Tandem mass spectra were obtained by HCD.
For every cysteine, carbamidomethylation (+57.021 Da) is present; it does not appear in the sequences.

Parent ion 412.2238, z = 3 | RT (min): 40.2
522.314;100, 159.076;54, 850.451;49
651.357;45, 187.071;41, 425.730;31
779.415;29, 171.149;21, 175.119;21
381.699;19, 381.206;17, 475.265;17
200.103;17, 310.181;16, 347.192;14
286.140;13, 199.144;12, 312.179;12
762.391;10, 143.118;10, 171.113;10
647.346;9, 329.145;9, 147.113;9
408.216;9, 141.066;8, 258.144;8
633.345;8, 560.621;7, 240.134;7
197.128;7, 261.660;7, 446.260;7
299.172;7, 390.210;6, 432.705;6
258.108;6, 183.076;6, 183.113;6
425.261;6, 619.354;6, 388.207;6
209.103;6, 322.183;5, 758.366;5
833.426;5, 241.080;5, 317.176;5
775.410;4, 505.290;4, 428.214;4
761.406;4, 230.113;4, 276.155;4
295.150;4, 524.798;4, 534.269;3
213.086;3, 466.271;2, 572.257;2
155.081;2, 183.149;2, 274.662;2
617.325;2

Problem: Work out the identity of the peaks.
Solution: 175.119 = y1 +R | 312.179 = y2 +H | 425.261 = y3 +L | 522.314 = y4 +P | 261.660 = y4²⁺ | 651.357 = y5 +E | 779.415 = y6 +Q | 390.210 = y6²⁺ | 850.451 = y7 +A | 425.730 = y7²⁺ | 475.265 = y8²⁺ +V | 524.798 = y9²⁺ +V | 187.071 = b2 +DA | 286.140 = b3 +V | 295.150 = y2-NH3 | 505.290 = y4-NH3 | 633.345 = y5-H2O | 317.176 = y5-H2O²⁺ | 761.406 = y6-H2O | 762.391 = y6-NH3 | 381.206 = y6-H2O²⁺ | 381.699 = y6-NH3²⁺ | 833.426 = y7-NH3 | 159.076 = a2 | 258.144 = a3 | 143.118 = int AV-CO | 171.113 = int AV | 171.149 = int VV-CO | 199.144 = int VV | 200.103 = int AQ | 230.113 = int QE-CO | 258.108 = int QE | 299.172 = int VAQ | 329.145 = int AQE | 428.214 = int VAQE

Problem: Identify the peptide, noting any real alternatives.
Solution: DAVVAQEPLHR - very high, 99%

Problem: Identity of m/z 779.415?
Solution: Peak at m/z 779.415, assigned y6: the last 6 residues (QEPLHR), charge 1+.

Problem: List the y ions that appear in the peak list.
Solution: y1, y2, y3, y4, y5, y6, y7, y8 and y9.

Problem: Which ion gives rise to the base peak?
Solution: For m/z 522.314, the assignment is y4: the last 4 residues (PLHR), charge 1+.

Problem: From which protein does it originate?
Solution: 116 kDa U5 small nuclear ribonucleoprotein component (EFTUD2, Q15029), residues 793 to 803.